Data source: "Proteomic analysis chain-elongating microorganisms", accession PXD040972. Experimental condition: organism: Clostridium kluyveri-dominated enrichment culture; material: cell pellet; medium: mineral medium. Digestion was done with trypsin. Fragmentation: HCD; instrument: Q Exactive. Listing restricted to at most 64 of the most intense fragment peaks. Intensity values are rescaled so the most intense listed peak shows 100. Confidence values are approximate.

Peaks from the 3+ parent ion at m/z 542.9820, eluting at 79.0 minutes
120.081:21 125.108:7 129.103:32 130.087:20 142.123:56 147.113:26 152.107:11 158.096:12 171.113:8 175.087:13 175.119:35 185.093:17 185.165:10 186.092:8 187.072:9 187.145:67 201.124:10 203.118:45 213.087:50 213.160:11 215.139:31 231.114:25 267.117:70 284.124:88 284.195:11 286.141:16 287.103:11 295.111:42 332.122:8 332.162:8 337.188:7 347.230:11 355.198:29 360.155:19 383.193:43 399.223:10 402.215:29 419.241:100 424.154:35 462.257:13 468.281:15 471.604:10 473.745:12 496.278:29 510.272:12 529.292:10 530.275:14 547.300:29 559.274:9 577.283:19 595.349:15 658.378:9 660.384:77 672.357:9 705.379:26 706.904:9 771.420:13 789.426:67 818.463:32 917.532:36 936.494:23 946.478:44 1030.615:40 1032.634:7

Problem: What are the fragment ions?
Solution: 284.124: PDA internal, 187.145: a2, 383.193: PDAV internal, 1030.615: y9, 917.532: y8, 818.463: y7, 129.103: y1-H2O, 215.139: b2, 496.278: PDAVL internal, 147.113: y1, 705.379: y6, 130.087: y1-NH3, 577.283: y5, 286.141: DAV internal, 595.349: PDAVLV internal, 462.257: y4, 347.230: y3, 284.195: a3, 471.604: y13+++, 399.223: DAVL internal, 559.274: y5-H2O, 706.904: y13++, 658.378: y12++

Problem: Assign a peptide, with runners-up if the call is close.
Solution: ITPDAVLVIKDDTVK
Confidence: almost certain, 99%